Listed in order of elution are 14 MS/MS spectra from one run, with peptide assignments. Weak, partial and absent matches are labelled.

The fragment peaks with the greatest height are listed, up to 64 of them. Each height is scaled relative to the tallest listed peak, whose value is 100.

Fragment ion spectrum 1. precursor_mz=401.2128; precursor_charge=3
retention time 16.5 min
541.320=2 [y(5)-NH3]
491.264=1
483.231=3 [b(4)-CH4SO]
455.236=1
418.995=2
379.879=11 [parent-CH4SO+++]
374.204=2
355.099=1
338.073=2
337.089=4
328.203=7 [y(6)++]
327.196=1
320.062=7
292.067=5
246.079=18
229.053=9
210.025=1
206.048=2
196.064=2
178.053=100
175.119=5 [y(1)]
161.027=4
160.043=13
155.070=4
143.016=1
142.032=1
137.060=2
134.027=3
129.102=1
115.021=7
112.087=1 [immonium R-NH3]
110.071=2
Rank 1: NRM[+15.9949]EPGGLRR
Confidence: 60%
Not ruled out: other 40%

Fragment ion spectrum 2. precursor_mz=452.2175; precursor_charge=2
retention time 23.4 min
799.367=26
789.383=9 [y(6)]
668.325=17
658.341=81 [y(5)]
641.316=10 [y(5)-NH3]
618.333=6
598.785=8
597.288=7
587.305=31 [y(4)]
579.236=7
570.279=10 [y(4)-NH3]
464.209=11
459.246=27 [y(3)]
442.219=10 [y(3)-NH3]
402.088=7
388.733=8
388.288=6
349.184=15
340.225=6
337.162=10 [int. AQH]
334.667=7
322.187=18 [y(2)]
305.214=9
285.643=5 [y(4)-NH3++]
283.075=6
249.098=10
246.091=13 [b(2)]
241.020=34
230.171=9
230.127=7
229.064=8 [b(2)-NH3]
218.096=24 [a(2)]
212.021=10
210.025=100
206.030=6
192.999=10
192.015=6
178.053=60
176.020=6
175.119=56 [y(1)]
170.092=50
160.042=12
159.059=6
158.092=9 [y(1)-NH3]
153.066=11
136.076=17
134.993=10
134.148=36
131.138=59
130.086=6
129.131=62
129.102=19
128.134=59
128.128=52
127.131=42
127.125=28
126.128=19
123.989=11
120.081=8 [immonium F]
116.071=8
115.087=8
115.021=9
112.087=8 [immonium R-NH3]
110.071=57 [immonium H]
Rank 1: NMAQHFR
Confidence: 99%
Elemental formula: C38H58N14O10S
Mass error: +2.6 ppm
From protein: 1-phosphatidylinositol 4,5-bisphosphate phosphodiesterase gamma-1 (Plcg1, Q62077)
Location: 424-430
Order taken from the database: none

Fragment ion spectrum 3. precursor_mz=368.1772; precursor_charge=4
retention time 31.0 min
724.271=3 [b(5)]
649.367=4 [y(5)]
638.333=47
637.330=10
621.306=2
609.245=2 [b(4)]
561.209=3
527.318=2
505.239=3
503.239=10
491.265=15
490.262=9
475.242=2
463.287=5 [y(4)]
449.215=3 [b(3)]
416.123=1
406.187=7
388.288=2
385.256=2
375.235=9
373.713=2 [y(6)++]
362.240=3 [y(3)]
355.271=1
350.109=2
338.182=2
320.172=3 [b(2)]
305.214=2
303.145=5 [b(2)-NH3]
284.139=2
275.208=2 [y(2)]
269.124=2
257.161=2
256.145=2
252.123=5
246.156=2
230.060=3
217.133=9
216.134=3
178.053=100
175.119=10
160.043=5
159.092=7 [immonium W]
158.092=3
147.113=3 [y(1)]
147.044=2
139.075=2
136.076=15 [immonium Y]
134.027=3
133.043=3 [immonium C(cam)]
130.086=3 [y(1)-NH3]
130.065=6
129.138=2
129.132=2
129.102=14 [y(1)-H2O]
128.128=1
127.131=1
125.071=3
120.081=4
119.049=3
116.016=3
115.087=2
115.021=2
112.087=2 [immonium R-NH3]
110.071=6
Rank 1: YREC[+57.0215]DPWTSKK
Confidence: 90%
Elemental formula: C64H96N18O20S
Mass error: +1.9 ppm
From protein: Sodium-coupled monocarboxylate transporter 1 (Slc5a8, Q8BYF6)
Location: 305-315
Order taken from the database: Y1-R2

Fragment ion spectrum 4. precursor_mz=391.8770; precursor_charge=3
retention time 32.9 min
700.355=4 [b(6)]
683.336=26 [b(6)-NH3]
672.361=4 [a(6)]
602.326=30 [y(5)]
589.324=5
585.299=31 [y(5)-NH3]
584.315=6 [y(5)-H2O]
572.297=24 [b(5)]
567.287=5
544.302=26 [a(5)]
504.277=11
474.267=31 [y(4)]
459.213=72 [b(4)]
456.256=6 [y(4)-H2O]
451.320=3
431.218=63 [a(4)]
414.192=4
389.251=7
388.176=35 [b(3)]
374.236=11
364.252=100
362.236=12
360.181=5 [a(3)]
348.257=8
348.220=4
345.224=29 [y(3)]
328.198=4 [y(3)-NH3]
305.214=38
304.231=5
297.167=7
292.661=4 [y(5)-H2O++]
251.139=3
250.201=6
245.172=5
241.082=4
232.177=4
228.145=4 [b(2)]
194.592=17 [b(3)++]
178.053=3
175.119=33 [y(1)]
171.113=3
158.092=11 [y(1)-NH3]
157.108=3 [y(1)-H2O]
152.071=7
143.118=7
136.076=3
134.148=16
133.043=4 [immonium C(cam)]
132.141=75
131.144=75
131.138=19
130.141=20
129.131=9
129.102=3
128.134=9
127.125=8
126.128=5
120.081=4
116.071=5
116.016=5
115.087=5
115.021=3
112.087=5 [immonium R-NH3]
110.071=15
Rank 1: RAC[+57.0215]ALQEGLR
Confidence: 99%
Elemental formula: C47H84N18O15S
Mass error: +0.6 ppm
From protein: Formimidoyltransferase-cyclodeaminase (Ftcd, Q91XD4)
Location: 436-445
Order taken from the database: R1-A2, G8-L9

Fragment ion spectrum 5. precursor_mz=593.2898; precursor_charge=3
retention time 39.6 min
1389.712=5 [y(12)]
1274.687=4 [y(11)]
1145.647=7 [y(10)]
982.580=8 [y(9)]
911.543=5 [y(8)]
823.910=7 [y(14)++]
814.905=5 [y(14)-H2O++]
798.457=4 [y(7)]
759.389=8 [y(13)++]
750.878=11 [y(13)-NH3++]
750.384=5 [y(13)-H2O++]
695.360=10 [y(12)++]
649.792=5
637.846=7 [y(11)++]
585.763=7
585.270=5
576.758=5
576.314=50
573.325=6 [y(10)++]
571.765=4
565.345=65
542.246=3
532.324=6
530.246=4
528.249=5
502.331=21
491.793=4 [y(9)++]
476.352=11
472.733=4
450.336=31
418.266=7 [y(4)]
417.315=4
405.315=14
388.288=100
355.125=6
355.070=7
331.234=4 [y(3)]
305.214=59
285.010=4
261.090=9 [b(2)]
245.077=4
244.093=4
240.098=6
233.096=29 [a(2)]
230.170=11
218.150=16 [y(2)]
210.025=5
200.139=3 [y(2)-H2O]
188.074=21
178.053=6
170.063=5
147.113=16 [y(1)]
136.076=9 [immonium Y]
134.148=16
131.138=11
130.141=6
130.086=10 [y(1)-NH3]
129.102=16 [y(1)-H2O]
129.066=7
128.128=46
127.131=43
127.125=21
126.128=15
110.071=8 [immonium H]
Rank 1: MEQDEYALRSHSLAK
Confidence: 99%
Elemental formula: C75H120N22O26S
Mass error: +0.6 ppm
From protein: Trifunctional enzyme subunit beta, mitochondrial (Hadhb, Q99JY0)
Location: 240-254
Order taken from the database: R9-H11

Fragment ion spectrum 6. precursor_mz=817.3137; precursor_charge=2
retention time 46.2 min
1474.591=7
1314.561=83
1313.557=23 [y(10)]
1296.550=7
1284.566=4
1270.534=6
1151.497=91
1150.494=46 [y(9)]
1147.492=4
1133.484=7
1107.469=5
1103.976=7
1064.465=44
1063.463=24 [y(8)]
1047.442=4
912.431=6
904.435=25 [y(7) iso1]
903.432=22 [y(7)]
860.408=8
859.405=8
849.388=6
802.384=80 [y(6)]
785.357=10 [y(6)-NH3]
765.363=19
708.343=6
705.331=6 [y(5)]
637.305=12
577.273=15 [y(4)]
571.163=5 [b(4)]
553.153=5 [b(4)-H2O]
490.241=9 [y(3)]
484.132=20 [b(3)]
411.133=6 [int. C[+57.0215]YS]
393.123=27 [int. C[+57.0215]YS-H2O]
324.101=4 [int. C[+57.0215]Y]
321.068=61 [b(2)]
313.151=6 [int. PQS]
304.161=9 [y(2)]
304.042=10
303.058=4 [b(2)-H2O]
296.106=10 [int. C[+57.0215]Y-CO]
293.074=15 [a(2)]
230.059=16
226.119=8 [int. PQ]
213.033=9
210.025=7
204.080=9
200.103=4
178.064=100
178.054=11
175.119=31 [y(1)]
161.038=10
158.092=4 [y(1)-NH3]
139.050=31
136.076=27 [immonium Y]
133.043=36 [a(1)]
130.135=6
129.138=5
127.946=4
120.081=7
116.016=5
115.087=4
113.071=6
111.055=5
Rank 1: C[+57.0215]C[+57.0215]YSC[+57.0215]TPQSWER
Confidence: 99%
Elemental formula: C66H96N20O23S3
Mass error: +0.6 ppm
From protein: Glycerol-3-phosphate acyltransferase 1, mitochondrial (Gpam, Q61586)
Location: 66-77
Order taken from the database: none

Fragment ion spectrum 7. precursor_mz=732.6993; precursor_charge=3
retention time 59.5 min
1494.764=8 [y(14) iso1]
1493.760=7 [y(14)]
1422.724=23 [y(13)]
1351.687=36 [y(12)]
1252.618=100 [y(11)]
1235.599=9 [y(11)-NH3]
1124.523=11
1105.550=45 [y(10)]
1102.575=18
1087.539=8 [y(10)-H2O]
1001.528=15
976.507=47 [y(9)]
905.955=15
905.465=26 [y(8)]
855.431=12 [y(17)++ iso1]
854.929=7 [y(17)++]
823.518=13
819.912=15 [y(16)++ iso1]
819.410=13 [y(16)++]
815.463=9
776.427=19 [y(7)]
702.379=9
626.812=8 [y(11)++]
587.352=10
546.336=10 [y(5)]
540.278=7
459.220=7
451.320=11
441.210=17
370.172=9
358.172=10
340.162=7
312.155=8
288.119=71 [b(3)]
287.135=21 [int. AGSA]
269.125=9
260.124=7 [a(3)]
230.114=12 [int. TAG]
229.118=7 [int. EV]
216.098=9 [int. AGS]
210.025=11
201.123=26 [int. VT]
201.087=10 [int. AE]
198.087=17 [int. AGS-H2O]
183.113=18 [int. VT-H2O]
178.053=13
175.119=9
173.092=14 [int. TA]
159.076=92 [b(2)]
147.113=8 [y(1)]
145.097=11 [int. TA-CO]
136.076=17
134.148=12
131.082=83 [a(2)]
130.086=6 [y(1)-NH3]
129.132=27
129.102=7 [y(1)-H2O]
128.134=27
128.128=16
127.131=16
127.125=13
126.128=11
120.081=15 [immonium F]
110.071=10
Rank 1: SAEVTAGSAAVFEAETERSGVK
Confidence: 99%
Elemental formula: C92H150N26O36
Mass error: +2.5 ppm
From protein: Myosin-binding protein C, cardiac-type (Mybpc3, Q3UIK0)
Location: 26-47
Order taken from the database: S1-A2, V4-T5, G7-S8, T16-E17, R18-V21

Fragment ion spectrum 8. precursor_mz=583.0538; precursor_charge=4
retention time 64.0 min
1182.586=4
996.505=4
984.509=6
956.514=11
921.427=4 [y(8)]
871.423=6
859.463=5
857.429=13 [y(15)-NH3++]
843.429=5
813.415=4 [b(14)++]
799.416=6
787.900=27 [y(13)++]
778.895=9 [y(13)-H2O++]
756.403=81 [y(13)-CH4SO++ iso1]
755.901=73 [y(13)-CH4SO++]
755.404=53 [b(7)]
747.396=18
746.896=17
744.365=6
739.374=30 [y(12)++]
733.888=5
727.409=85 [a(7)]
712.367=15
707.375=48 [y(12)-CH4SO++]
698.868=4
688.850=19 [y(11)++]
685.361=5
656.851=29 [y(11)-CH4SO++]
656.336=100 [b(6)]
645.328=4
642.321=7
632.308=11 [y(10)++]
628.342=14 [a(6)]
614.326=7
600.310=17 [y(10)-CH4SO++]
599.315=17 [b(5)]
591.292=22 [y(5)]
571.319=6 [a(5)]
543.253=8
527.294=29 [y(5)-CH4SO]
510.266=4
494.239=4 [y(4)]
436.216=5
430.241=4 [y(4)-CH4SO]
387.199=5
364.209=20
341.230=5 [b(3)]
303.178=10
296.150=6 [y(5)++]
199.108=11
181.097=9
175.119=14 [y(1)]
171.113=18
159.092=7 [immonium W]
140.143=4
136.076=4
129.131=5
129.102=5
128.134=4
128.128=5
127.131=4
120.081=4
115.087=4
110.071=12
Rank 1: IAREEGVPTLWRGC[+57.0215]IPTM[+15.9949]AR
Confidence: 99%
Elemental formula: C100H165N31O29S2
Mass error: +1.3 ppm
From protein: Mitochondrial 2-oxoglutarate/malate carrier protein (Slc25a11, Q9CR62)
Location: 171-190
Order taken from the database: I1-R3, W11-R12, G13-C14, T17-A19

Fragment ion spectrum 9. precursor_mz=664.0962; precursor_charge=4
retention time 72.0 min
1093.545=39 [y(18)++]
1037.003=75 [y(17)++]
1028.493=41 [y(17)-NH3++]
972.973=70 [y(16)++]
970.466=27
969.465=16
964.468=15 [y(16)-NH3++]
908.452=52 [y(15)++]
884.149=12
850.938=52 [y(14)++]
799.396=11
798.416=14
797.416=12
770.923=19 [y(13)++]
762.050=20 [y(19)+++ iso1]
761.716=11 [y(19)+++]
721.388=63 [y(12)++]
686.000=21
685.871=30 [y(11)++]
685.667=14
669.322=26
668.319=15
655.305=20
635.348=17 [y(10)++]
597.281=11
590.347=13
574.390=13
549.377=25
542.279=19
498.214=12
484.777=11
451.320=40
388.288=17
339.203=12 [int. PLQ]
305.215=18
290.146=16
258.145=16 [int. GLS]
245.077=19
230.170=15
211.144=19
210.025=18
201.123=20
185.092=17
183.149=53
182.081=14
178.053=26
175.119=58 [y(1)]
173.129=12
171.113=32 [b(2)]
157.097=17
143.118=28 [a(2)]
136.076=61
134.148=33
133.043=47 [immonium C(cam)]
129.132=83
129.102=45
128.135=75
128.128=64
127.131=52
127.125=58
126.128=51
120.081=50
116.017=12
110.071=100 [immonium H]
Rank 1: LGLSPLQEDC[+57.0215]VATHRIC[+57.0215]QIVSTR
Confidence: 99%
Elemental formula: C111H189N35O36S2
Mass error: +3.1 ppm
From protein: Hexokinase-2 (Hk2, O08528)
Location: 359-381
Order taken from the database: L1-G2, L3-S4, H14-T22

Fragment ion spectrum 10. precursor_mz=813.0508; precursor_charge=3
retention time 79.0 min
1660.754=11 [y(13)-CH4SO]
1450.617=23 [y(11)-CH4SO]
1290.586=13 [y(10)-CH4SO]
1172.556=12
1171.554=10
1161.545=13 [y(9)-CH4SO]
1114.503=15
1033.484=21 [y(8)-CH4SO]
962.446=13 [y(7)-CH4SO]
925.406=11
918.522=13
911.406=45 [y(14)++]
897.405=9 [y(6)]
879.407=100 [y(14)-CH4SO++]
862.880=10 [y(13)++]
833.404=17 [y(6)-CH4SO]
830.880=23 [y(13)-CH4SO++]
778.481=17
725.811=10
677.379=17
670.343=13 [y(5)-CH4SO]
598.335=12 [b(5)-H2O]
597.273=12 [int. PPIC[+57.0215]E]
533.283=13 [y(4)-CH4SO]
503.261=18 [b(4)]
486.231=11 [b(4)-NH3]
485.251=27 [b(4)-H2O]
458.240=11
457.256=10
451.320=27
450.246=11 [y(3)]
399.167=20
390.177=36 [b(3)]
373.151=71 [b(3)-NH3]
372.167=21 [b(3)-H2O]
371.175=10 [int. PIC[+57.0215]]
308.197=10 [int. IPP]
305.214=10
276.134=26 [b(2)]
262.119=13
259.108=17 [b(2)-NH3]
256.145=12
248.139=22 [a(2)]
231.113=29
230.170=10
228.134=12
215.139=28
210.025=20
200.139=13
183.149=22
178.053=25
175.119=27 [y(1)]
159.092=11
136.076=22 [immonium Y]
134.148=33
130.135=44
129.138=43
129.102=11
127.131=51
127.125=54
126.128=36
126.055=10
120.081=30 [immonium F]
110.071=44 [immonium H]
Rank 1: QFNLIPPIC[+57.0215]EQAEYHM[+15.9949]FQR
Confidence: 99%
Elemental formula: C109H161N29O31S2
Mass error: -2.0 ppm
From protein: Voltage-gated potassium channel subunit beta-2 (Kcnab2, P62482)
Location: 204-222
Order taken from the database: Q1-F2, P7-E13, Y14-M16, F17-Q18

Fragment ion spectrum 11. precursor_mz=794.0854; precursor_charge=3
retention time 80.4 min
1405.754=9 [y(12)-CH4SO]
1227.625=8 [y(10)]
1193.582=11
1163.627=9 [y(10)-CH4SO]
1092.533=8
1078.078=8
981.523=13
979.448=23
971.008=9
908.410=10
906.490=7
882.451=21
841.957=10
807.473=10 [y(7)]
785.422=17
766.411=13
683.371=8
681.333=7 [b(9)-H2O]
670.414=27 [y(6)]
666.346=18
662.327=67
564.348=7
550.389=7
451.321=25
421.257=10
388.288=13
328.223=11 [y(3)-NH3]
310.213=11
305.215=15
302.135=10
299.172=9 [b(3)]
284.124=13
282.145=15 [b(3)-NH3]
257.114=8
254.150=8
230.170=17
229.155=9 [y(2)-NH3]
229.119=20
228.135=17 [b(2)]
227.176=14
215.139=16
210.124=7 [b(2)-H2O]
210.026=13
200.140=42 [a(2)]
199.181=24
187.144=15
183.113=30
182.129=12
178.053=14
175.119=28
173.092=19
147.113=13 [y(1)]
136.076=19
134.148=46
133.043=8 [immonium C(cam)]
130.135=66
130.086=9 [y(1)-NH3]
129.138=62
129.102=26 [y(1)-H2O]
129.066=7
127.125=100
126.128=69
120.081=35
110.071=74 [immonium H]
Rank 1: QVAAGGSAGLVEIC[+57.0215]LM[+15.9949]HPLDVVK
Confidence: 90%
Elemental formula: C103H174N28O32S2
Mass error: +2.2 ppm
From protein: Mitochondrial 2-oxodicarboxylate carrier (Slc25a21, Q8BZ09)
Location: 15-37
Order taken from the database: Q1-V2, A4-I13, C14-M16, P18-V22

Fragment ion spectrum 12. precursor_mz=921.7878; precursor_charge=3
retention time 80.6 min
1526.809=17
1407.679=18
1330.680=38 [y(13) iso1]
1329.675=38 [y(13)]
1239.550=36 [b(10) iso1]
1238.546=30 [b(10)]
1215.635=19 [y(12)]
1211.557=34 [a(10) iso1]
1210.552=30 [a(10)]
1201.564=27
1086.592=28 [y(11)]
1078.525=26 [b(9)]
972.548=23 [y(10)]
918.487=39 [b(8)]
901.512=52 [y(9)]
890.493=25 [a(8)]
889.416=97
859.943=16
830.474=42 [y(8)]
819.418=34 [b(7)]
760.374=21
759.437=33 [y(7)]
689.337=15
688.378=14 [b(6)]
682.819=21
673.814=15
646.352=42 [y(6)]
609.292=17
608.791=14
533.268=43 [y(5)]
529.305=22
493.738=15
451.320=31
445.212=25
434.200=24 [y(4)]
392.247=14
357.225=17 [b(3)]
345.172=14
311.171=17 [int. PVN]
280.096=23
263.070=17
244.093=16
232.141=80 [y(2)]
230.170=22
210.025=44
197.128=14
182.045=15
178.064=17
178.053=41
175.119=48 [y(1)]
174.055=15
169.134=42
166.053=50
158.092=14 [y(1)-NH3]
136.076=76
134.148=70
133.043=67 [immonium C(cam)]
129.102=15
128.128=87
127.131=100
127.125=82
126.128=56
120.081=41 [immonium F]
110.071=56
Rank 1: TVRPFSMVC[+57.0215]C[+57.0215]PVNENAAALIVSDGR
Confidence: 99%
Elemental formula: C116H191N35O37S3
Mass error: +4.1 ppm
From protein: WD repeat-containing protein 11 (Wdr11, Q8K1X1)
Location: 355-379
Order taken from the database: T1-R3, P4-S6, P11-V12, S22-D23

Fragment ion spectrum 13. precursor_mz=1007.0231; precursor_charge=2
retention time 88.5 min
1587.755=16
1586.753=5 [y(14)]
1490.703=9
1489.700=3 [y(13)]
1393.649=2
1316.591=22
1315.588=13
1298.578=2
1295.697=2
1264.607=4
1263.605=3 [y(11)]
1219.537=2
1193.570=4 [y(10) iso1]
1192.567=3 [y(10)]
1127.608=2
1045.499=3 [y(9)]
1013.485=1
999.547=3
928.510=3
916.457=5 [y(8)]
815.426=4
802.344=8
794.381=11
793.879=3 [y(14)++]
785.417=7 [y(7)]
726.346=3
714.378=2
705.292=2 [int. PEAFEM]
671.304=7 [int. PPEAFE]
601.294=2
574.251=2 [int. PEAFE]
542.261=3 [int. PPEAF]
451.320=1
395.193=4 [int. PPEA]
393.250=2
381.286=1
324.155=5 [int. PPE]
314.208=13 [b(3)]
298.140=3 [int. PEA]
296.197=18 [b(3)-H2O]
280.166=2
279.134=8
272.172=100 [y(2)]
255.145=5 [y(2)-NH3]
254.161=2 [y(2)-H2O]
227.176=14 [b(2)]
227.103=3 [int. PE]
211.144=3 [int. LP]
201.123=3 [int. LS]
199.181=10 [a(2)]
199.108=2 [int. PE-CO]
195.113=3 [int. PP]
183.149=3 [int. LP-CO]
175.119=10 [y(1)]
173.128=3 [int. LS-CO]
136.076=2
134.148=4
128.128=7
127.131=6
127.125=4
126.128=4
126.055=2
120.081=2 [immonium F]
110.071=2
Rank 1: LLSLPPEAFEMPLTSDPR
Confidence: 99%
Elemental formula: C91H145N21O28S
Mass error: +1.4 ppm
From protein: Hormone-sensitive lipase (Lipe, P54310)
Location: 266-283
Order taken from the database: P6-E7, P12-D16

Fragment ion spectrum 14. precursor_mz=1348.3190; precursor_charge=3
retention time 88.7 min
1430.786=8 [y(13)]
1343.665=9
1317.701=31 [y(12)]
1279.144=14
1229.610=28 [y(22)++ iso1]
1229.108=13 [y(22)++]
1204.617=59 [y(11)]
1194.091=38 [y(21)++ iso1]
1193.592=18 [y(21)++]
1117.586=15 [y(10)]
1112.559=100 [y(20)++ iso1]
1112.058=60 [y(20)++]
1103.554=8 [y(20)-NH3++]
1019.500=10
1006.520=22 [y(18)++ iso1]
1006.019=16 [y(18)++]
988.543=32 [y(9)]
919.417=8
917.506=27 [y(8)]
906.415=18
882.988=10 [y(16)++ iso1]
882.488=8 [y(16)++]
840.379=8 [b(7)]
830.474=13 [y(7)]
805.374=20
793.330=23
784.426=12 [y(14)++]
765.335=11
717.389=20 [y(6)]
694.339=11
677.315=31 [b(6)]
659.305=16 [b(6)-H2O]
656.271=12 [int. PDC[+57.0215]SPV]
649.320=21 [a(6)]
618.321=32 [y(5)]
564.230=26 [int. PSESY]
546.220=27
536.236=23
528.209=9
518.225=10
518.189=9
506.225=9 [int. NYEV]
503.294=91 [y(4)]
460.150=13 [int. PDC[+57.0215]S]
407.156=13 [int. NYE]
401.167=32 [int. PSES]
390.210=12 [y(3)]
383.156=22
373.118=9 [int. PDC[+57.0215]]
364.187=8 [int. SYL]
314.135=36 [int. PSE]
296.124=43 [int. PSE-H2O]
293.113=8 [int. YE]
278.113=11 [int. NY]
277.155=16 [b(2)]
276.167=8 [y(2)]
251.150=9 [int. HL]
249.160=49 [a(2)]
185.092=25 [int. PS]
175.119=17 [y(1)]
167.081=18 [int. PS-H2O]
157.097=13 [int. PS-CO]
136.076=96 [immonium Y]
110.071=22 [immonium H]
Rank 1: LYPSESYLQNYEVAYPDC[+57.0215]SPVHLISEASLVDLNTR
Confidence: 99%
Elemental formula: C180H272N44O60S
Mass error: +1.1 ppm
From protein: Mitochondrial amidoxime reducing component 2 (Mtarc2, Q922Q1)
Location: 194-228
Order taken from the database: L1-Y2, P3-S6, L8-V13, P16-D17, C18-S19, P20-V21

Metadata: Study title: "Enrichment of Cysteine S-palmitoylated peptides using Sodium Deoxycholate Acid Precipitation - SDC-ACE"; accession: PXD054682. The study covers Acyrthosiphon pisum and Mus musculus. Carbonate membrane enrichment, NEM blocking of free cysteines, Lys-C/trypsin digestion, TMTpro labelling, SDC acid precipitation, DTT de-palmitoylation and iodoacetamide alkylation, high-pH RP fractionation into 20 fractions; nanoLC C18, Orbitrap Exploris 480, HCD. The digestion used trypsin. Frag. method: HCD.